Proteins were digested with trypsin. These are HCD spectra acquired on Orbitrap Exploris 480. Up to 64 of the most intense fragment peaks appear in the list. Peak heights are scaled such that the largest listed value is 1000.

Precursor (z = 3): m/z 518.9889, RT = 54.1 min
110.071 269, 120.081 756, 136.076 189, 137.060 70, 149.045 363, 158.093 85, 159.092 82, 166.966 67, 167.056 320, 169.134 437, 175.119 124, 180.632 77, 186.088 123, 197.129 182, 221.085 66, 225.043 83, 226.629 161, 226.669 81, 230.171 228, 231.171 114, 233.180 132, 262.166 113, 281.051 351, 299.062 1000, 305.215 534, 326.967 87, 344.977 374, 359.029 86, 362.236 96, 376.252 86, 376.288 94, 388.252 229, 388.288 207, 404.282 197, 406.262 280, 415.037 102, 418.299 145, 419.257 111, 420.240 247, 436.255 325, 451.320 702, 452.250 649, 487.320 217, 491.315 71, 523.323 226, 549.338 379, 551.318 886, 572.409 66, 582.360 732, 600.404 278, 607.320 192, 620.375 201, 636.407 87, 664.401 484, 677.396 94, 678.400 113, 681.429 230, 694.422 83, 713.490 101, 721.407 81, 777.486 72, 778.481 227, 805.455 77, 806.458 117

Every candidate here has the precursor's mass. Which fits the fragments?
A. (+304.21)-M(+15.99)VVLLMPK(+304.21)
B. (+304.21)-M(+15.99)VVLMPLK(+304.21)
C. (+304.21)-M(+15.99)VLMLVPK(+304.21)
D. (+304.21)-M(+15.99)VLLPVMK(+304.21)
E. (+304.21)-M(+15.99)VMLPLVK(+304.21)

Candidate D.

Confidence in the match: very high, 99%
Interpreted peaks: 305.22 (cleaved tag), 451.32 (y1), 452.25 (b1), 487.32 (b2-CH4SO), 523.32 (a2), 551.32 (b2), 582.36 (y2), 600.40 (b3-CH4SO), 636.41 (a3), 664.40 (b3), 681.43 (y3), 713.49 (b4-CH4SO), 777.49 (b4), 778.48 (y4)